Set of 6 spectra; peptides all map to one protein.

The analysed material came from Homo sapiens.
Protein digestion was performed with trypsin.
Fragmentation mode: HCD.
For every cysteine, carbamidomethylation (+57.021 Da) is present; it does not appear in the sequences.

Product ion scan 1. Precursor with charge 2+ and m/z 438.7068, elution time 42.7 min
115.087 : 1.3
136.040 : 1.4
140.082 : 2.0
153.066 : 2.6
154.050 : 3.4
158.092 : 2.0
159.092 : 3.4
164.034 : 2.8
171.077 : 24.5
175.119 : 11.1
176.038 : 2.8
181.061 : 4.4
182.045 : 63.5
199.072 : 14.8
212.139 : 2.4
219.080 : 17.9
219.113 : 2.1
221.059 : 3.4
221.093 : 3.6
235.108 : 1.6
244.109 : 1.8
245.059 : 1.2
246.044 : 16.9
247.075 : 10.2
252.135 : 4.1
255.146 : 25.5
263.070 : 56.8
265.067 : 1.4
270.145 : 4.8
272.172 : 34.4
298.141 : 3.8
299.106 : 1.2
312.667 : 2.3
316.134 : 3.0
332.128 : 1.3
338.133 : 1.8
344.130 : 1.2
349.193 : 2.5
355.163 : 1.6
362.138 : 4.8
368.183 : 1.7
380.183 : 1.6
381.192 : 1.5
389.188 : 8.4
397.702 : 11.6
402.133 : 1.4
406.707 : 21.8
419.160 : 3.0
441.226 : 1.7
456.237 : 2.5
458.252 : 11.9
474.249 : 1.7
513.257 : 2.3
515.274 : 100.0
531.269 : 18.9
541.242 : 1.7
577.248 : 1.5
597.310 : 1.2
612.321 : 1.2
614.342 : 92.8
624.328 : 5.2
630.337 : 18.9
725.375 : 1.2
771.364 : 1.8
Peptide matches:
1. DM(ox)VGWPR (99%)
What each peak is: 158.092 -> y1-NH3, 159.092 -> imm W, 175.119 -> y1, 199.072 -> b2-CH4SO, 244.109 -> internal GW, 245.059 -> b2-H2O, 255.146 -> y2-NH3, 263.070 -> b2, 272.172 -> y2, 298.141 -> b3-CH4SO, 344.130 -> b3-H2O, 349.193 -> y6-CH4SO^2, 355.163 -> b4-CH4SO, 362.138 -> b3, 381.192 -> y6^2, 406.707 -> parent-CH4SO^2, 419.160 -> b4, 441.226 -> y3-NH3, 458.252 -> y3, 515.274 -> y4, 541.242 -> b5-CH4SO, 597.310 -> y5-NH3, 614.342 -> y5

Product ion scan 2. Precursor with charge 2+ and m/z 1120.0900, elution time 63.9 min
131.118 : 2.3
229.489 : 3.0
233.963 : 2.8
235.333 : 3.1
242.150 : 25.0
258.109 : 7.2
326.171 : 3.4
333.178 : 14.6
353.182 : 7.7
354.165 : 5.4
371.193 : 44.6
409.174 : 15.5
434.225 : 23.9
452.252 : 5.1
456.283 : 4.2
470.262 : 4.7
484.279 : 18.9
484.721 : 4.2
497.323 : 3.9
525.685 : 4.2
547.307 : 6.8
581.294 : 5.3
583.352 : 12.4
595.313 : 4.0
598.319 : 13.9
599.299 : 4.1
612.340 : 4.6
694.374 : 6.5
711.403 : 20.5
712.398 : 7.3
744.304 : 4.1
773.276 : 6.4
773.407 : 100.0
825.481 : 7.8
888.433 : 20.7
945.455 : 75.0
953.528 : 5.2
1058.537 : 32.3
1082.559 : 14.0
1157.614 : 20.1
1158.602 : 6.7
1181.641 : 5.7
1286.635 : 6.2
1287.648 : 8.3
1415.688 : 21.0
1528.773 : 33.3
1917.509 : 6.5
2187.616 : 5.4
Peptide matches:
1. LQELQVLEEVLGDPELTGEK (99%)
What each peak is: 242.150 -> b2, 258.109 -> internal QE, 333.178 -> y3, 353.182 -> b3-H2O, 354.165 -> b3-NH3, 371.193 -> b3, 434.225 -> y4, 456.283 -> a4, 470.262 -> internal ELQV, 484.279 -> b4, 547.307 -> y5, 595.313 -> b5-NH3, 612.340 -> b5, 694.374 -> b6-NH3, 711.403 -> b6, 773.407 -> y7, 888.433 -> y8, 945.455 -> y9, 953.528 -> b8, 1058.537 -> y10, 1082.559 -> b9, 1157.614 -> y11, 1181.641 -> b10, 1286.635 -> y12, 1287.648 -> y12 13C, 1415.688 -> y13, 1528.773 -> y14

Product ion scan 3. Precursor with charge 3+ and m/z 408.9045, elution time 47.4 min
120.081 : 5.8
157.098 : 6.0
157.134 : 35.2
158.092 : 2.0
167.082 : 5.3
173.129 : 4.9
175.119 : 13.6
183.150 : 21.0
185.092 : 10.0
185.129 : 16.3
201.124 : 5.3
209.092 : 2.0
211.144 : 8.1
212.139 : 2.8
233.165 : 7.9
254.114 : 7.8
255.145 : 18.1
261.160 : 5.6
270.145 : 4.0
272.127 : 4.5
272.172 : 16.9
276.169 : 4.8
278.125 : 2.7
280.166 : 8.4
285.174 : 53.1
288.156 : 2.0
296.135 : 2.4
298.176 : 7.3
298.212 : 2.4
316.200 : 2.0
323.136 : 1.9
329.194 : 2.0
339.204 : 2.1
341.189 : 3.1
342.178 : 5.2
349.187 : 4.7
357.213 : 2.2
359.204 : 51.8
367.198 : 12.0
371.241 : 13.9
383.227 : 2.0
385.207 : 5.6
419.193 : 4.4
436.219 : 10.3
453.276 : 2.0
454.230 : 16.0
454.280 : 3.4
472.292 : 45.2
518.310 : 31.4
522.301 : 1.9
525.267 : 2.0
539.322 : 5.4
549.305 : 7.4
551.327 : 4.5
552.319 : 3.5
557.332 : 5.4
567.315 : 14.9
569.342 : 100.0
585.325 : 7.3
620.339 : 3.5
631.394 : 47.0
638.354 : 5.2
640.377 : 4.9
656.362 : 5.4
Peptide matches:
1. SPSLSLAPLSPR (99%)
What each peak is: 157.098 -> a2, 157.134 -> internal LA-CO, 158.092 -> y1-NH3, 167.082 -> b2-H2O, 173.129 -> internal SL-CO, 175.119 -> y1, 183.150 -> internal PL-CO, 185.092 -> b2, 185.129 -> internal LA, 201.124 -> internal SL, 211.144 -> internal PL, 254.114 -> b3-H2O, 255.145 -> y2-NH3, 270.145 -> internal SLS-H2O, 272.127 -> b3, 272.172 -> y2, 276.169 -> y5-H2O^2, 280.166 -> internal PSL-H2O, 285.174 -> y5^2, 288.156 -> internal SLS, 298.176 -> internal PSL, 342.178 -> y3-NH3, 357.213 -> a4, 359.204 -> y3, 367.198 -> b4-H2O, 385.207 -> b4, 454.230 -> b5-H2O, 454.280 -> y4-H2O, 472.292 -> y4, 551.327 -> y5-H2O, 552.319 -> y5-NH3, 557.332 -> a6, 567.315 -> b6-H2O, 569.342 -> y5, 585.325 -> b6, 638.354 -> b7-H2O, 640.377 -> y6, 656.362 -> b7

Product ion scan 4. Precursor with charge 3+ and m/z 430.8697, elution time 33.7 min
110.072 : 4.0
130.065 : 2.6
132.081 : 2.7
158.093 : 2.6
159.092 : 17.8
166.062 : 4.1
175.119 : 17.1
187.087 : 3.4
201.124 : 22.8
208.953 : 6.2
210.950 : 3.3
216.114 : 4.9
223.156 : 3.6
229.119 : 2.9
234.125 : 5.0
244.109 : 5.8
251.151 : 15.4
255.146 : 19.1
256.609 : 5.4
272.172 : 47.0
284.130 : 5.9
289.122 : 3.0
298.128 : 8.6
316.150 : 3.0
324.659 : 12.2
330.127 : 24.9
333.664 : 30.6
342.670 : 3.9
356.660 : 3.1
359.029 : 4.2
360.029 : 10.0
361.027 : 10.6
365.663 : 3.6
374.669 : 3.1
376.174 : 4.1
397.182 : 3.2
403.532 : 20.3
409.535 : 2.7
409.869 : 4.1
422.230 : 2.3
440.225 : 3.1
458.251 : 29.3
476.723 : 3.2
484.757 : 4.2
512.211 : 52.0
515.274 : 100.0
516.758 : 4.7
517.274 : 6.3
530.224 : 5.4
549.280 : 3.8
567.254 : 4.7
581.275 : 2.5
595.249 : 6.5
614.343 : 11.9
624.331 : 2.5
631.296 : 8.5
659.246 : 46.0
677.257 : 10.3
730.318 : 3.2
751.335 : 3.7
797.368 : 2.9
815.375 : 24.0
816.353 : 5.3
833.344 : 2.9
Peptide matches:
1. EERDM(ox)VGWPR (99%)
What each peak is: 158.093 -> y1-NH3, 159.092 -> imm W, 175.119 -> y1, 216.114 -> internal GW-CO, 244.109 -> internal GW, 255.146 -> y2-NH3, 256.609 -> b4-H2O^2, 272.172 -> y2, 330.127 -> b5-H2O^2, 397.182 -> b3-H2O, 409.535 -> parent-CH4SO^3, 409.869 -> parent-CH4SO^3 13C, 458.251 -> y3, 484.757 -> y8-CH4SO^2, 512.211 -> b4-H2O, 515.274 -> y4, 516.758 -> y8^2, 530.224 -> b4, 549.280 -> y9-CH4SO^2, 581.275 -> y9^2, 614.343 -> y5, 659.246 -> b5-H2O, 677.257 -> b5, 833.344 -> b7

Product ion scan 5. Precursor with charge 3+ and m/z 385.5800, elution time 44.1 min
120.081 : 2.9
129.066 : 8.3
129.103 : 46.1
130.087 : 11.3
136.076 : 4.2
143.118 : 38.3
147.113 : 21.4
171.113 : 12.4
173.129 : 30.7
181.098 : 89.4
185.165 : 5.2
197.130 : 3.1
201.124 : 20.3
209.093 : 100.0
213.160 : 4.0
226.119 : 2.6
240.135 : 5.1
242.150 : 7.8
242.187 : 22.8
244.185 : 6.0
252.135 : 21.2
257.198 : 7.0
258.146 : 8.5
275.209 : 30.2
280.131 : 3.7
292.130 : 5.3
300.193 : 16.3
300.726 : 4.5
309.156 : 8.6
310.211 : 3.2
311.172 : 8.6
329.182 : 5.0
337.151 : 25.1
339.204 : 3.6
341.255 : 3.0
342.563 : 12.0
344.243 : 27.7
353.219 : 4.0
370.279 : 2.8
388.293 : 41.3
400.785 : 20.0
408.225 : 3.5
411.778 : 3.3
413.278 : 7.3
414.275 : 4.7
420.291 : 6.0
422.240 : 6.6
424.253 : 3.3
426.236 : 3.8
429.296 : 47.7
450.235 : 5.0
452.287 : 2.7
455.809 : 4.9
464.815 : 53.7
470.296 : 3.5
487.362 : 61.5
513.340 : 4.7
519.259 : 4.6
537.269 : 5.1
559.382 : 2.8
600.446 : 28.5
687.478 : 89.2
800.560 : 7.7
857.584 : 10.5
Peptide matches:
1. EPAGLSLVLKK (90%)
What each peak is: 129.066 -> internal AG, 129.103 -> y1-H2O, 130.087 -> y1-NH3, 143.118 -> internal GL-CO, 147.113 -> y1, 171.113 -> internal GL, 173.129 -> internal LS-CO, 185.165 -> internal LV-CO, 201.124 -> internal LS, 209.093 -> b2-H2O, 213.160 -> internal LV, 226.119 -> internal PAG, 240.135 -> internal GLS-H2O, 242.150 -> internal AGL, 242.187 -> internal LK, 244.185 -> y4^2, 257.198 -> y2-H2O, 258.146 -> internal GLS, 275.209 -> y2, 280.131 -> b3-H2O, 300.193 -> internal SLV, 300.726 -> y5^2, 310.211 -> y9^3, 329.182 -> internal AGLS, 337.151 -> b4-H2O, 339.204 -> internal PAGL, 341.255 -> internal VLK, 342.563 -> y10^3, 344.243 -> y6^2, 388.293 -> y3, 400.785 -> y7^2, 413.278 -> internal LSLV, 420.291 -> y8-H2O^2, 426.236 -> internal PAGLS, 429.296 -> y8^2, 450.235 -> b5-H2O, 455.809 -> y9-H2O^2, 464.815 -> y9^2, 487.362 -> y4, 513.340 -> y10^2, 537.269 -> b6-H2O, 600.446 -> y5, 687.478 -> y6, 800.560 -> y7, 857.584 -> y8

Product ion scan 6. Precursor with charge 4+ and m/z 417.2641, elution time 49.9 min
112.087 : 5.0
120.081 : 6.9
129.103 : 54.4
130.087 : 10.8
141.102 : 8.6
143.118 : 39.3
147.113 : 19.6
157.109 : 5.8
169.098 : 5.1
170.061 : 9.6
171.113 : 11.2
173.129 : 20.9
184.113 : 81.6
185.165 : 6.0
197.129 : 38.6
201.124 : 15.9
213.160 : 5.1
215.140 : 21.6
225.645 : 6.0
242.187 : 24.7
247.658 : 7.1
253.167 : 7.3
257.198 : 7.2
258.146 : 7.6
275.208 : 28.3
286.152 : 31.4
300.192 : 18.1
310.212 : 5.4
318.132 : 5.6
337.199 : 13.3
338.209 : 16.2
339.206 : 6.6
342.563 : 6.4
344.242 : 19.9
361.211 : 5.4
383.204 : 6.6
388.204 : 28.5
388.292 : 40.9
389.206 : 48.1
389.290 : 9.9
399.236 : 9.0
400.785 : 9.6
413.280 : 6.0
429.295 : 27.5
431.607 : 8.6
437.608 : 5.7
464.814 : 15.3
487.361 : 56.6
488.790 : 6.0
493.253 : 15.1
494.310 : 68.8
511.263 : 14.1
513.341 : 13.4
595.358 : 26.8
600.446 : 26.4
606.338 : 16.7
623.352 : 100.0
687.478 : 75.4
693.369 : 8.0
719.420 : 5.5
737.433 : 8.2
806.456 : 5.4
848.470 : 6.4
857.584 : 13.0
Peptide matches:
1. ELLREPAGLSLVLKK (99%)
What each peak is: 112.087 -> imm R-NH3, 129.103 -> y1-H2O, 130.087 -> y1-NH3, 141.102 -> internal PA-CO, 143.118 -> internal GL-CO, 147.113 -> y1, 169.098 -> internal PA, 171.113 -> internal GL, 173.129 -> internal LS-CO, 185.165 -> internal LV-CO, 201.124 -> internal LS, 213.160 -> internal LV, 215.140 -> a2, 242.187 -> internal LK, 247.658 -> b4-H2O^2, 257.198 -> y2-H2O, 258.146 -> internal GLS, 275.208 -> y2, 286.152 -> internal RE, 300.192 -> internal SLV, 310.212 -> y9^3, 338.209 -> b3-H2O, 339.206 -> internal PAGL, 342.563 -> y10^3, 344.242 -> y6^2, 383.204 -> internal REP, 388.292 -> y3, 399.236 -> internal LRE, 400.785 -> y7^2, 413.280 -> internal LSLV, 429.295 -> y8^2, 437.608 -> y12^3, 464.814 -> y9^2, 487.361 -> y4, 494.310 -> b4-H2O, 513.341 -> y10^2, 600.446 -> y5, 623.352 -> b5-H2O, 687.478 -> y6, 848.470 -> b8-H2O, 857.584 -> y8

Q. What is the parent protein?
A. Connector enhancer of kinase suppressor of ras 1 (CNKSR1, Q969H4).

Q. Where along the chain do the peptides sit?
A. EERDMVGWPR (254-263), DMVGWPR (257-263), ELLREPAGLSLVLKK (269-283), EPAGLSLVLKK (273-283), SPSLSLAPLSPR (305-316), LQELQVLEEVLGDPELTGEK (634-653).

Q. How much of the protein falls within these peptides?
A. They cover 57 of 720 residues (8%).